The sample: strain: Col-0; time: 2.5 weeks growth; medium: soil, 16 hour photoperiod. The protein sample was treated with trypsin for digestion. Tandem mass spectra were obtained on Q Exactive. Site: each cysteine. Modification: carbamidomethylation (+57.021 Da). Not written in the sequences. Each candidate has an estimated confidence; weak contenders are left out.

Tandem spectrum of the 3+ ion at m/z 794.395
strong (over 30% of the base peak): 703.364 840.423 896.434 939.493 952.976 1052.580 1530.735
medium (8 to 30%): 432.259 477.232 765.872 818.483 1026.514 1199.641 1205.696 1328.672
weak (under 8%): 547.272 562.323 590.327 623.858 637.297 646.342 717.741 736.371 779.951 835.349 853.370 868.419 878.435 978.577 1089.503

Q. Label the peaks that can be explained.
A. 477.232 b4, 547.272 y5, 562.323 a5, 590.327 b5, 646.342 y6, 703.364 y7, 765.872 y14^2, 840.423 y8, 868.419 b16^2, 896.434 y17^2, 939.493 y9, 952.976 y18^2, 1026.514 y19^2, 1052.580 y10, 1199.641 y11, 1328.672 y12, 1530.735 y14

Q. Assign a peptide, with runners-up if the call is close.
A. {"SLEFLGGFSDEFLVHGVDVEGK": "99%"}

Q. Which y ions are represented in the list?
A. y5, y6, y7, y8, y9, y10, y11, y12, y14, y17, y18 and y19.